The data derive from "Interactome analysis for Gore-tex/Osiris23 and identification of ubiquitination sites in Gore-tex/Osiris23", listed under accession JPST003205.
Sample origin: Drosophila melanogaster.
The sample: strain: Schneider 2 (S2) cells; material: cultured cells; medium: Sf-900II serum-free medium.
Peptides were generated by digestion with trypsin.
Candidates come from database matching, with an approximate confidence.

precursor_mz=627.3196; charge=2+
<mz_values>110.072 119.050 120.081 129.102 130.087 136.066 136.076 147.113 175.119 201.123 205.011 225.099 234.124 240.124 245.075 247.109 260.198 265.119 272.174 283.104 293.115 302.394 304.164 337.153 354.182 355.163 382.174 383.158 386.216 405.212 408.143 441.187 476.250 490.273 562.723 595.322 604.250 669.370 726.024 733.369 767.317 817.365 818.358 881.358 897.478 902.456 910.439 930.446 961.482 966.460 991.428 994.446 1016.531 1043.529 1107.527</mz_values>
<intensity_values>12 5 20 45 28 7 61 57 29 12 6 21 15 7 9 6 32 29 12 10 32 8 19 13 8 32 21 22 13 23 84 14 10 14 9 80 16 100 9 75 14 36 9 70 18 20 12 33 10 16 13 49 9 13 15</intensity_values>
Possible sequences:
1) NRM[Oxidation]DAYNIIK: 98%
PTMs: oxidation on M3
Elemental formula: C53H88N16O17S
Calculated mass: 1252.6234 Da
Precursor mass error: +1.0 ppm
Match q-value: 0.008
Protein match: IP17216p (RpL23a, A1A6X4)
Taxon: Drosophila melanogaster
Observed mass: 1252.625 Da
Stretches of unproven order: N1-A5
Peak assignments:
147.113  y1
260.198  y2
604.250  b5
767.317  b6
881.358  b7
441.187  b7²⁺
994.446  b8
1107.527  b9
129.102  y1-H2O
130.087  y1-NH3
966.460  y8-NH3
817.365  b7-CH4SO
930.446  b8-CH4SO
1043.529  b9-CH4SO
595.322  precursor-CH4SO²⁺
136.076  Imm-Y